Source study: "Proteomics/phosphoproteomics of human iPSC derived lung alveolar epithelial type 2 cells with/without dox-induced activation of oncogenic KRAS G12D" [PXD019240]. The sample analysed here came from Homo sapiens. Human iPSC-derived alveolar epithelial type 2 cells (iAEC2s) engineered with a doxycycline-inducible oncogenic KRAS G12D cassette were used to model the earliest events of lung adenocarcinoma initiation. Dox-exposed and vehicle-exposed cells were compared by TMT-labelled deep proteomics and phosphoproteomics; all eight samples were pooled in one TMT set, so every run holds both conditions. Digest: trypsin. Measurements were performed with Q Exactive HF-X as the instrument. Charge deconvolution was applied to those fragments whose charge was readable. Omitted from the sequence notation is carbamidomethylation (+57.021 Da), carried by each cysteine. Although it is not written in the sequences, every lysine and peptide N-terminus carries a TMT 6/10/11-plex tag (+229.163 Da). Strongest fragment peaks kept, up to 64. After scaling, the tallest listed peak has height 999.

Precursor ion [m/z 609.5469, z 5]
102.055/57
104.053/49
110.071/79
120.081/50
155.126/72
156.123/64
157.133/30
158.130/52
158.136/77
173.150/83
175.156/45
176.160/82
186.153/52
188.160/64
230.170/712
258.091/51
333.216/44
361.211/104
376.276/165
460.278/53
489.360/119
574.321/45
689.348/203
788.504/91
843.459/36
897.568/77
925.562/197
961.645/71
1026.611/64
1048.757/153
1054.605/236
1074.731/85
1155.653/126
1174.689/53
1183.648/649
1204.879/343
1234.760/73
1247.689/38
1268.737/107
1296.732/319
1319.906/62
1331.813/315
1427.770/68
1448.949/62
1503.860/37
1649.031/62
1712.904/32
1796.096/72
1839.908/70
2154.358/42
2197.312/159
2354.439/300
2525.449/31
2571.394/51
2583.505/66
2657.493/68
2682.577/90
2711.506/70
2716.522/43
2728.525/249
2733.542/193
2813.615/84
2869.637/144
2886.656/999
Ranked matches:
- NSKHEELMLGDPCLKDLK 99%
Elemental formula: C122[13C]16H231N29[15N]4O38S2
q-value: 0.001
Source protein: Bifunctional glutamate/proline--tRNA ligase (EPRS1, P07814)
Residues: 648-665
Order taken from the database: N1-K3, G10-D11, K15-D16
Fragment annotation: 376.28 = y1+; 489.36 = y2+; 961.65 = y4+; 1074.73 = y5+; 1234.76 = y6+; 1331.81 = y7+; 1503.86 = y9+; 788.50 = b3+; 925.56 = b4+; 1054.61 = b5+; 1183.65 = b6+; 1296.73 = b7+; 1427.77 = b8+; 1712.90 = b11+; 897.57 = a4+; 1026.61 = a5+; 1155.65 = a6+; 1268.74 = a7+; 843.46 = internal PCLKD; 102.06 = imm(E); 104.05 = imm(M); 110.07 = imm(H); 230.17 = intact tag